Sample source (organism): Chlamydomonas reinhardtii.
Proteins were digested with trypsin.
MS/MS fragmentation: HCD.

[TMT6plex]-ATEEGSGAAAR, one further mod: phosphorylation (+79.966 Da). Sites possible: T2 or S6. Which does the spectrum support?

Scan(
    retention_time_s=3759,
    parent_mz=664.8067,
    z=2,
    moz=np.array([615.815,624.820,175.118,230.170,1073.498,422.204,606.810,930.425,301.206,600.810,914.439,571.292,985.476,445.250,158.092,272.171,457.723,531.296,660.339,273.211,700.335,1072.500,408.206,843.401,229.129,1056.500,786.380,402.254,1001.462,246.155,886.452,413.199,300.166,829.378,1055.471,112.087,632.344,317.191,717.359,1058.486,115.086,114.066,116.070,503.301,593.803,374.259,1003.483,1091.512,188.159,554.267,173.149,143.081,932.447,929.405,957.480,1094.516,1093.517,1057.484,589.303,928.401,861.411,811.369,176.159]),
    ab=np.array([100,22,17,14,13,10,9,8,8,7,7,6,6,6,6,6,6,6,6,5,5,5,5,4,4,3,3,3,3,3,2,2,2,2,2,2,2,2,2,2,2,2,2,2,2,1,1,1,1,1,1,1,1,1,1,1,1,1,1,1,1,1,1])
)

Modification at S6 explains b2 at 402.254, b3 at 531.296 and b4 at 660.339; modification at T2 does not. The modification is located at S6, i.e. [TMT6plex]-ATEEGS[Phospho]GAAAR.

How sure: 99%
Ion assignments: 615.815 prec-H3PO4 2+, 175.118 y1, 230.170 whole tag, 930.425 y10-H3PO4, 301.206 b1, 914.439 b8-H3PO4, 571.292 y7-H3PO4, 985.476 b9-H3PO4, 445.250 y5, 158.092 y1-NH3, 531.296 b3, 660.339 b4, 273.211 a1, 700.335 y8-H3PO4, 843.401 b7-H3PO4, 229.129 y2-NH3, 786.380 b6-H3PO4, 402.254 b2, 246.155 y2, 300.166 y3-NH3, 829.378 y9-H3PO4, 112.087 imm. R-NH3, 632.344 a4, 317.191 y3, 717.359 b5, 115.086 internal AA-CO, 503.301 a3, 374.259 a2, 143.081 internal AA